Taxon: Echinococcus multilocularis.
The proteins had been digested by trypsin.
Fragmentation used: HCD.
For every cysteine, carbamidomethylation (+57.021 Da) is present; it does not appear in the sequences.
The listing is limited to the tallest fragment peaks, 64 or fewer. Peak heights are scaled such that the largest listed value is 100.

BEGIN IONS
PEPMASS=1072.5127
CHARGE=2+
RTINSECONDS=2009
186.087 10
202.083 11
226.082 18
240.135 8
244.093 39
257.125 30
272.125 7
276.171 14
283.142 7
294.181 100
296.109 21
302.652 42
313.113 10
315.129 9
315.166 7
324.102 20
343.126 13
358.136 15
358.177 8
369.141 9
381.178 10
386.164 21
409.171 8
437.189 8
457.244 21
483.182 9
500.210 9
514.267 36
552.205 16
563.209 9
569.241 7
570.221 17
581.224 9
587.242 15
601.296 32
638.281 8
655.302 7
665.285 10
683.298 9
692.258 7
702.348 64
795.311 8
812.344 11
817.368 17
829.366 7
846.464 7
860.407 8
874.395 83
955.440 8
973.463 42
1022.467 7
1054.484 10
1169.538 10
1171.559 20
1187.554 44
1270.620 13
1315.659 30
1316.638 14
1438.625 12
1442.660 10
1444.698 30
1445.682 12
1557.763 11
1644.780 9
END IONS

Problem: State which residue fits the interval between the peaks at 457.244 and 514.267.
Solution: It works out to 57.023, which fits glycine (G) (residue mass 57.021).

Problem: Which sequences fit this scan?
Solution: AANENSLEKDVVGDTSGYFK (very high, 99%)

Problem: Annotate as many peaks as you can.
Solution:
int AN 186.087
int NS 202.083
int NE-H2O 226.082
int NE 244.093
b(3) 257.125
int VGD 272.125
y(2)-H2O 276.171
y(2) 294.181
int ANE 315.129
int NSL 315.166
int NEN 358.136
b(4)-NH3 369.141
b(4) 386.164
int TSGY 409.171
y(3) 457.244
b(5)-NH3 483.182
b(5) 500.210
y(4) 514.267
b(6)-H2O 569.241
b(6)-NH3 570.221
b(6) 587.242
y(5) 601.296
b(7)-NH3 683.298
y(6) 702.348
b(8)-NH3 812.344
y(7) 817.368
b(8) 829.366
y(8) 874.395
y(9)-H2O 955.440
y(9) 973.463
b(10)-H2O 1054.484
y(11)-H2O 1169.538
b(11) 1171.559
y(11) 1187.554
b(12) 1270.620
y(12) 1315.659
b(14) 1442.660
y(13) 1444.698
y(14) 1557.763